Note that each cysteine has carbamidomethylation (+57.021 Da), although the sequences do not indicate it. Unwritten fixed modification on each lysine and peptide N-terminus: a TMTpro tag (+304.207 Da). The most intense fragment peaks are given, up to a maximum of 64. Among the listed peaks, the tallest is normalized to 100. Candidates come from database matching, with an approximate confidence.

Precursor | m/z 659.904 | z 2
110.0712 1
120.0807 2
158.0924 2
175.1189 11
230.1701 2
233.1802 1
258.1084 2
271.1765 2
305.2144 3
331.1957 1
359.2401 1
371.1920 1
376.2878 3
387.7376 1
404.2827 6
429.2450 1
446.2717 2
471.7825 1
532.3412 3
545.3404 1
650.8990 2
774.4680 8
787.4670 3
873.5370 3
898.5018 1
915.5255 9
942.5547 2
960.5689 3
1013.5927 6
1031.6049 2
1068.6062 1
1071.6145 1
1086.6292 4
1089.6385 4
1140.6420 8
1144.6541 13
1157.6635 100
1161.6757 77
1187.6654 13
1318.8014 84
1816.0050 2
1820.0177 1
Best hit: VQEIVSALR 99%
Chemical formula: C52[13C]7H104N14[15N]2O17
Intensity explained: 40%
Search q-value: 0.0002
Order taken from the database: E3-I4
Fragment matches: 1318.8014 precursor | 175.1189 y1 | 915.5255 y8 | 774.4680 b4 | 404.2827 b1 | 1013.5927 b7-H2O | 873.5370 b5 | 376.2878 a1 | 305.2144 intact tag | 787.4670 y7 | 960.5689 b6 | 532.3412 b2 | 271.1765 y2-NH3 | 1031.6049 b7 | 650.8990 precursor-H2O(2+) | 446.2717 y4 | 158.0924 y1-NH3 | 942.5547 b6-H2O | 545.3404 y5 | 359.2401 y3 | 429.2450 y4-NH3 | 898.5018 y8-NH3

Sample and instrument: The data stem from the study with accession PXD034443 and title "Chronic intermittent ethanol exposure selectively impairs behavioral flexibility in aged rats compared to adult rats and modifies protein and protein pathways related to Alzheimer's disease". The material is from Rattus norvegicus. Sample details: material: hippocampus; time: aged (70 weeks old at start); tmt mix: ethanol gavage and water gavage rats; fraction: 10. The digesting enzyme was trypsin. The mass spectrometer was Q Exactive HF.